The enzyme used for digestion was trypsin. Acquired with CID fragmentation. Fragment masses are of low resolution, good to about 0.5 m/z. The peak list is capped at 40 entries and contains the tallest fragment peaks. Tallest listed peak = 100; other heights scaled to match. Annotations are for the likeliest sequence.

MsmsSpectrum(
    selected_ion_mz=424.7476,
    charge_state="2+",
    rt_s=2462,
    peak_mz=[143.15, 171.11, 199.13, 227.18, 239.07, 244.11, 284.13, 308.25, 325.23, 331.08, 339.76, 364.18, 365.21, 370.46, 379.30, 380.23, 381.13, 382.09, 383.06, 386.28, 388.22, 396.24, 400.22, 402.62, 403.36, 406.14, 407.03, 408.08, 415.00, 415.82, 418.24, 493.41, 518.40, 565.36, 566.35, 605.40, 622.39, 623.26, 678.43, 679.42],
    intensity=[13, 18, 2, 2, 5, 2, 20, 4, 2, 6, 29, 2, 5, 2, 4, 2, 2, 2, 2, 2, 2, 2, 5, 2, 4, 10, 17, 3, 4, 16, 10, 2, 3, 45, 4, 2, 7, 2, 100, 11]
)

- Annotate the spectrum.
  y3 +SPK (331.08), y4 +S (418.24), y5 +F (565.36), y6 +L (678.43), y6^2 (339.76), y7^2 +I (396.24), b2 +GI (171.11), b3 +L (284.13), b5 +FS (518.40), b6 +S (605.40), y2-NH3 (227.18), y4-H2O (400.22), a2 (143.15), a4 (403.36), precursor-H2O^2 (415.82), y5+i (566.35), y6+i (679.42)

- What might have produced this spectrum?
  GILFSSPK (confidence 0.99)

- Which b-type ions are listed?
  b2, b3, b5 and b6.

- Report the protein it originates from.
  Isoleucine--tRNA ligase (ileS, A0A1M6B3W7, Butyrivibrio fibrisolvens), residues 403 to 410 (shared; other genes: 4).

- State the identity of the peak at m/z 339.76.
  The signal at m/z 339.76 corresponds to y6^2, namely the last 6 residues (LFSSPK), charge 2+.

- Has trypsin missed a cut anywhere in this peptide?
  No missed cleavages.